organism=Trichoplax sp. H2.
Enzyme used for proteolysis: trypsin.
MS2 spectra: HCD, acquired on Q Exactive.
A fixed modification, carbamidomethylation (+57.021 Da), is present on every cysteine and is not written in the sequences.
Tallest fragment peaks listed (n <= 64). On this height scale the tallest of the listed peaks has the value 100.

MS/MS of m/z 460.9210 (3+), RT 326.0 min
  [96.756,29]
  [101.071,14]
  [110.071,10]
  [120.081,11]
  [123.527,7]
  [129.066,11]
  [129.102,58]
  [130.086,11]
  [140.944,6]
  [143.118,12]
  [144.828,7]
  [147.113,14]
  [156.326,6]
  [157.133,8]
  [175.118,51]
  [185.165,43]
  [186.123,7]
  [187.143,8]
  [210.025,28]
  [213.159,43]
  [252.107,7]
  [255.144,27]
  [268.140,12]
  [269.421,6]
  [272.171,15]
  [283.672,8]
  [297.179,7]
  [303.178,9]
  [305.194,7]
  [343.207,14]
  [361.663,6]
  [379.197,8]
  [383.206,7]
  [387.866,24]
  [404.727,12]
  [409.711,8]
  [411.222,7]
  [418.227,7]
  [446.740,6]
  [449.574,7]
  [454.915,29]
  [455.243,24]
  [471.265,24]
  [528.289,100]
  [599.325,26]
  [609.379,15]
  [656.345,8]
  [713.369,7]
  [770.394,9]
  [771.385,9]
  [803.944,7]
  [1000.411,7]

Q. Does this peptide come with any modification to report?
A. The answer is no.

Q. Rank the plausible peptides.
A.
1. QRKPTGGGAGGAAPR, probability 99%

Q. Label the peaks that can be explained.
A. 101.071 is a1; 129.066 is GA internal; 175.118 is y1; 255.144 is y2-NH3; 268.140 is b2-NH3; 272.171 is y2; 297.179 is b5-H2O 2+; 343.207 is y3; 383.206 is b8-NH3 2+; 418.227 is b9-H2O 2+; 446.740 is b10-H2O 2+; 454.915 is parent-H2O 3+; 455.243 is parent-NH3 3+; 471.265 is y5; 528.289 is y6; 599.325 is y7; 656.345 is y8; 713.369 is y9; 770.394 is y10

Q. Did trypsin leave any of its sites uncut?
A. After R2; 1 in total.

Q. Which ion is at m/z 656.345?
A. You are looking at y8 at m/z 656.345, which corresponds to the last 8 residues (GAGGAAPR), charge 1+.

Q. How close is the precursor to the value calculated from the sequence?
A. The calculated value is m/z 460.9200, and the resulting error is +2.2 ppm.

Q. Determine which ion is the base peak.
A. m/z 528.289: y6, the last 6 residues (GGAAPR), charge 1+.